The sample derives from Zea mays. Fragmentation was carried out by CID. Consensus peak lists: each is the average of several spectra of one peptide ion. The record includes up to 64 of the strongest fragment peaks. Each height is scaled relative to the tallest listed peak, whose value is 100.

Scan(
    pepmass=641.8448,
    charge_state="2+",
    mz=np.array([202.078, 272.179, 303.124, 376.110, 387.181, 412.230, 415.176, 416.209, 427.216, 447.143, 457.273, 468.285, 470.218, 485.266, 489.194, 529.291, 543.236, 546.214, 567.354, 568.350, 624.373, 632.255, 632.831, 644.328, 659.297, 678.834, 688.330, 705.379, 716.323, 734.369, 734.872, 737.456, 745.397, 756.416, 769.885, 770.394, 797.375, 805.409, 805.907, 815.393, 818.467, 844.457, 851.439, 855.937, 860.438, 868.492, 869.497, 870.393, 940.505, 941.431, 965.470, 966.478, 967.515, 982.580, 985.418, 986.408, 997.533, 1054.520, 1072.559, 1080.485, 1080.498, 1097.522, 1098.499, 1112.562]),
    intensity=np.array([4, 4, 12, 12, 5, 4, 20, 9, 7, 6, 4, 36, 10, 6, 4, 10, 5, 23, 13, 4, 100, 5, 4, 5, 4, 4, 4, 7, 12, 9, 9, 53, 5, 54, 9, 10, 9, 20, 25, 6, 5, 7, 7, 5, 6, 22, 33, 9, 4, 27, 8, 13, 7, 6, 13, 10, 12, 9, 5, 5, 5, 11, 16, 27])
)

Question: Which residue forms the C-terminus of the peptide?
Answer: R, arginine.

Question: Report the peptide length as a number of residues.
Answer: It has 12 residues.

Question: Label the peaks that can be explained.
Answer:
468.285  y_4
567.354  y_5 +V
624.373  y_6 +G
737.456  y_7 +I
868.492  y_8 +M
997.533  y_9 +E
1112.562  y_10 +D
415.176  b_4
546.214  b_5 +M
659.297  b_6 +I
716.323  b_7 +G
797.375  b_8-H2O
387.181  a_4
688.330  a_7
632.831  p-H2O(2+)
376.110  int. DEM
489.194  int. DEMI
568.350  y_5 isotope

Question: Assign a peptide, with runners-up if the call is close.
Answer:
- AVDEMIGVPVPR (99%)

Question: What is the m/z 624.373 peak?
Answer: mz=624.373; ion=y_6; description=the last 6 residues (GVPVPR), charge 1+

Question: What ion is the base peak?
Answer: m/z 624.373 corresponds to y_6, i.e. the last 6 residues (GVPVPR), charge 1+.

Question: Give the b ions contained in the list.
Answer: b4, b5, b6 and b7.